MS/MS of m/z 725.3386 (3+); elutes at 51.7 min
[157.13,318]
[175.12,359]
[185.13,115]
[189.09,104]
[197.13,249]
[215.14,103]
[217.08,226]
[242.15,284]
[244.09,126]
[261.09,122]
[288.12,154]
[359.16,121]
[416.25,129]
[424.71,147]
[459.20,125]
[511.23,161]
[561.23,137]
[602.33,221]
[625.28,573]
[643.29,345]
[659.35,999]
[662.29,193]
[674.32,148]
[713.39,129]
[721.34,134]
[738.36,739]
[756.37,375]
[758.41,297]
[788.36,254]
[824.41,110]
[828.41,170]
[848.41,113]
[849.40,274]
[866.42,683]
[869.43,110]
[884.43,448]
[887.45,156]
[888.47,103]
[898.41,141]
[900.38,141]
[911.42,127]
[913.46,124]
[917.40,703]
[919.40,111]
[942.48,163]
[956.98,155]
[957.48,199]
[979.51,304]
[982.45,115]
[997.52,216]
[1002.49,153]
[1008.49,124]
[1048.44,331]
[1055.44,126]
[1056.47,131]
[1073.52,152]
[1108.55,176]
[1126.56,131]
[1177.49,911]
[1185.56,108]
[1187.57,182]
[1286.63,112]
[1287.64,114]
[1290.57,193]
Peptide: KMEGDLNEMEIQLNH(ox)SNR, 0.70
What each peak is:
[157.13,318] = none
[175.12,359] = y1
[185.13,115] = none
[189.09,104] = none
[197.13,249] = none
[215.14,103] = none
[217.08,226] = none
[242.15,284] = IQ internal
[244.09,126] = NE internal
[261.09,122] = ME internal
[288.12,154] = none
[359.16,121] = none
[416.25,129] = none
[424.71,147] = none
[459.20,125] = b8(2+)
[511.23,161] = y4-18
[561.23,137] = b5
[602.33,221] = none
[625.28,573] = y5-18
[643.29,345] = y5
[659.35,999] = none
[662.29,193] = none
[674.32,148] = b6
[713.39,129] = none
[721.34,134] = none
[738.36,739] = y6-18
[756.37,375] = y6
[758.41,297] = none
[788.36,254] = b7
[824.41,110] = none
[828.41,170] = none
[848.41,113] = none
[849.40,274] = none
[866.42,683] = y7-18
[869.43,110] = none
[884.43,448] = y7
[887.45,156] = none
[888.47,103] = none
[898.41,141] = none
[900.38,141] = b8-17
[911.42,127] = none
[913.46,124] = none
[917.40,703] = b8
[919.40,111] = none
[942.48,163] = none
[956.98,155] = none
[957.48,199] = none
[979.51,304] = y8-18
[982.45,115] = none
[997.52,216] = y8
[1002.49,153] = none
[1008.49,124] = none
[1048.44,331] = b9
[1055.44,126] = none
[1056.47,131] = none
[1073.52,152] = none
[1108.55,176] = y9-18
[1126.56,131] = y9
[1177.49,911] = b10
[1185.56,108] = none
[1187.57,182] = none
[1286.63,112] = none
[1287.64,114] = none
[1290.57,193] = b11

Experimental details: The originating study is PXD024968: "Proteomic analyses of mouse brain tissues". The material is from Mus musculus. The proteins underwent trypsin digestion. These are HCD spectra acquired on Q Exactive HF.